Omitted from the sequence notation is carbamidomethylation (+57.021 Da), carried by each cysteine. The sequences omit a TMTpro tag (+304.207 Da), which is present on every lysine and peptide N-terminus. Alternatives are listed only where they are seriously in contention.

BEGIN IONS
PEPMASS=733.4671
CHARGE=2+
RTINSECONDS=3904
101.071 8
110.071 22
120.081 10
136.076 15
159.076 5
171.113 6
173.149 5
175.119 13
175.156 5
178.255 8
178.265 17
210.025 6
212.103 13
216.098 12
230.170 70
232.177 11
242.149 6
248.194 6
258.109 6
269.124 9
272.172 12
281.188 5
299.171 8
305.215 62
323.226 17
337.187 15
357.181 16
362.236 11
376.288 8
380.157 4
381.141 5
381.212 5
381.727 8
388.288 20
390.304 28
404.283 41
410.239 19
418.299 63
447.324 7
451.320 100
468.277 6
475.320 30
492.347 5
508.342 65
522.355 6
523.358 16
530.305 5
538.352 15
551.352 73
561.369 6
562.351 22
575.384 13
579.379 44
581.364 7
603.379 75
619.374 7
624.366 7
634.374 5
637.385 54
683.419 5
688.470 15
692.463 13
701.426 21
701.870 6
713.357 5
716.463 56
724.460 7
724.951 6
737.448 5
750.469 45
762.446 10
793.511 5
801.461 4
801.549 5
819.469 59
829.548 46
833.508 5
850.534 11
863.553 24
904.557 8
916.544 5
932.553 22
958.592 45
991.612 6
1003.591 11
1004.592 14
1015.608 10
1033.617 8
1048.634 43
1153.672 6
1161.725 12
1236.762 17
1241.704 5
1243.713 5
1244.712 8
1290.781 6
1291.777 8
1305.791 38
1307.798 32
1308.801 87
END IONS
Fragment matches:
451.320	y1+ +K
508.342	y2+ +G
637.385	y3+ +E
750.469	y4+ +I
863.553	y5+ +I
991.612	y6+ +Q
1048.634	y7+ +G
418.299	b1+ +L
475.320	b2+ +G
603.379	b3+ +Q
716.463	b4+ +I
829.548	b5+ +I
958.592	b6+ +E
1015.608	b7+ +G
619.374	y3-H2O+
390.304	a1+
447.324	a2+
575.384	a3+
688.470	a4+
801.549	a5+
724.460	parent-H2O++
724.951	parent-NH3++
299.171	int GQI
101.071	imm Q
305.215	cleaved tag
Best hit: LGQIIEGK 99%
Modifications: only the fixed ones | Precursor mass error: +2.4 ppm | Explained intensity: 43% | Cleavages seen: 7 of 7 | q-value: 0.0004 | Protein match: Zinc finger protein ZPR1 (Zpr1, Q62384) | Residues: 391-398 | Taxon: Mus musculus | Measured neutral mass: 1464.920 Da | Residues whose order the peaks leave open: none

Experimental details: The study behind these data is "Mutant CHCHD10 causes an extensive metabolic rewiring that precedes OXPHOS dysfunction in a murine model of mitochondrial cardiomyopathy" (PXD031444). The sample derives from Mus musculus. Sample details: material: heart. Proteolysis: trypsin. Instrument: Orbitrap Fusion Lumos, HCD.